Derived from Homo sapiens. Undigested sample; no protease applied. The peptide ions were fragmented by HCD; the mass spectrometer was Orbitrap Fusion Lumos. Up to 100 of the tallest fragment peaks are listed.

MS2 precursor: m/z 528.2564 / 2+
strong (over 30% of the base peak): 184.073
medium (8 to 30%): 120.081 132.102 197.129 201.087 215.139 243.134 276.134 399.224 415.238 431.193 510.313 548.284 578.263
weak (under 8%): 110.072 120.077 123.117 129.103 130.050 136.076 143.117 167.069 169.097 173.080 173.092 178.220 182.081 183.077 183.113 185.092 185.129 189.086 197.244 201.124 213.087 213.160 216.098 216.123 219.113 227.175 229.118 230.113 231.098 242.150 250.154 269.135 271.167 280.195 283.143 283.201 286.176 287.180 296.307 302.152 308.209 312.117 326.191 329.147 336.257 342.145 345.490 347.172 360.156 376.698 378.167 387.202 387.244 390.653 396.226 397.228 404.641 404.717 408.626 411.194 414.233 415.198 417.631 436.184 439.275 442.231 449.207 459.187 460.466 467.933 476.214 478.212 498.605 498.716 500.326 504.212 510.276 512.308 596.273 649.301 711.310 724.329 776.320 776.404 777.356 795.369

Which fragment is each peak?
y1 = 132.102; b2 = 231.098; b3 = 378.167; b4 = 449.207; b5 = 596.273; b6 = 724.329; b7 = 795.369; y2-H2O = 243.134; y4-H2O = 442.231; b2-H2O = 213.087; b3-H2O = 360.156; b4-H2O = 431.193; b5-H2O = 578.263; b7-H2O = 777.356; internal QAE = 329.147; internal AFQ = 347.172; internal FQAE = 476.214; immonium F = 120.081

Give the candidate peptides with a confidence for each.
ETFAFQAEI [0.99]

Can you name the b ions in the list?
b2, b3, b4, b5, b6 and b7.